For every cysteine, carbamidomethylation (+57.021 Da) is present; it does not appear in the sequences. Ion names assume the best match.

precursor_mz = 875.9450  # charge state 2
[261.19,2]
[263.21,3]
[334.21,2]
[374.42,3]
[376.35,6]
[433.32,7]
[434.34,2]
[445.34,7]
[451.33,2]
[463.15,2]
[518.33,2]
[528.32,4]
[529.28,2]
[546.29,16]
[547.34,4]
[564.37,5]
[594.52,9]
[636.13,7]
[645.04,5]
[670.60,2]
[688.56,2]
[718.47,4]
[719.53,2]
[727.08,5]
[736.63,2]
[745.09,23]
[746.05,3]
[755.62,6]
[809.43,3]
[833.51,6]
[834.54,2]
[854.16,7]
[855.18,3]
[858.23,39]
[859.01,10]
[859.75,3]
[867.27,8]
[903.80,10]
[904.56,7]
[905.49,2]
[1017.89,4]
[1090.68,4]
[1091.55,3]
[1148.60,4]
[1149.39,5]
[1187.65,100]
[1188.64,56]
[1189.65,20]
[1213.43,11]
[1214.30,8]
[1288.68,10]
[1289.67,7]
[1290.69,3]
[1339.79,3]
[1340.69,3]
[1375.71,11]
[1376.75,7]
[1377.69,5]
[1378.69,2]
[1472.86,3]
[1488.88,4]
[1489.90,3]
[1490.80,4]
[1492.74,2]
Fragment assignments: 261.19 is y2 +NK, 374.42 is y3 +I, 718.47 is y6 +CLA, 833.51 is y7 +D, 1090.68 is y9 +WA, 1187.65 is y10 +P, 594.52 is y10 2+, 1288.68 is y11 +T, 645.04 is y11 2+, 1375.71 is y12 +S, 688.56 is y12 2+, 1488.88 is y13 +L, 745.09 is y13 2+, 263.21 is b2 +YV, 376.35 is b3 +L, 564.37 is b5 +ST, 1377.69 is b12, 1490.80 is b13 +I, 1472.86 is b13-H2O, 719.53 is y6 isotope, 834.54 is y7 isotope, 1091.55 is y9 isotope, 1188.64 is y10 isotope, 1289.67 is y11 isotope, 1376.75 is y12 isotope, 1378.69 is b12 isotope, 1489.90 is y13 isotope
Candidate peptides:
- YVLSTPWADCLAINK: 99%
Modified residues: only the fixed ones; Share of listed intensity explained: 56%; Bond coverage: 9 of 14; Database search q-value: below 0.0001; Observed mass: 1749.875 Da

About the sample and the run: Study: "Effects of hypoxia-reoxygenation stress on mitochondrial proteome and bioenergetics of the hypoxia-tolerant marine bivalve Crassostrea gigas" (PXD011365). The biological source of the sample is Magallana gigas. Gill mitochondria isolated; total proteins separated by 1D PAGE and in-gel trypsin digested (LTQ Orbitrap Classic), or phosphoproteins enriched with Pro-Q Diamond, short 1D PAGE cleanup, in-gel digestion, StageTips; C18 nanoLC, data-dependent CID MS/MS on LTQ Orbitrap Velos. The proteins were cleaved with trypsin. Expect fragment mass errors of up to 0.5 m/z.